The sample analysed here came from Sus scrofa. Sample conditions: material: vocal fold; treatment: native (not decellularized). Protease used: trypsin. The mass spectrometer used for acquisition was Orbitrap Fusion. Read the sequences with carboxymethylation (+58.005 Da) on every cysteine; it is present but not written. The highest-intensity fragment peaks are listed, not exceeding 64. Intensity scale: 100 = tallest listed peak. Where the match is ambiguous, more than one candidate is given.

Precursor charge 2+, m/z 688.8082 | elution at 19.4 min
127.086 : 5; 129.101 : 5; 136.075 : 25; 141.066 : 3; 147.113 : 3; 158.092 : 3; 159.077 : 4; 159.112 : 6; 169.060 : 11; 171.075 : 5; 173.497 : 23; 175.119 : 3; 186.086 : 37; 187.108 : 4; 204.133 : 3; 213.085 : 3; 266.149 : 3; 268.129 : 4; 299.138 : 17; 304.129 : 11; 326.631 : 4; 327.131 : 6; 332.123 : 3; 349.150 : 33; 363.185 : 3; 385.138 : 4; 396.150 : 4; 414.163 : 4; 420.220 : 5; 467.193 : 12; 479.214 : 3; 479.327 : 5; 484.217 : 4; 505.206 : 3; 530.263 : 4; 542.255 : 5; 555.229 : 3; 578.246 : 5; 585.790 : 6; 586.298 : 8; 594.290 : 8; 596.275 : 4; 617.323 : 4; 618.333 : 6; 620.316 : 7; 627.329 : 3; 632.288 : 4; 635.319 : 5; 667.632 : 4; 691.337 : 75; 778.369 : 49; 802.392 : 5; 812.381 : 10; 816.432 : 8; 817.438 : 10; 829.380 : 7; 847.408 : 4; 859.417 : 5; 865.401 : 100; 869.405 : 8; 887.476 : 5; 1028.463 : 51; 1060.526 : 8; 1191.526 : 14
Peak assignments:
- 175.119: y1 +R
- 420.220: y4 +GST
- 594.290: y6 +SS
- 691.337: y7 +P
- 778.369: y8 +S
- 865.401: y9 +S
- 1028.463: y10 +Y
- 1191.526: y11 +Y
- 186.086: b2 +AN
- 349.150: b3 +Y
- 169.060: b2-NH3
- 332.123: b3-NH3
- 158.092: a2
- 414.163: int YYS
- 136.075: Y immonium
Best candidate: ANYYSSPSSGSTR
Confidence: near certain
Modifications: none
Molecular formula: C57H85N17O23
Theoretical neutral mass: 1375.6004 Da
Precursor mass error: +1.0 ppm
Bonds covered: 8 of 12
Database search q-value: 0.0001
Measured neutral mass: 1375.602 Da
Order not fixed by the main ion series: A1-N2, G10-T12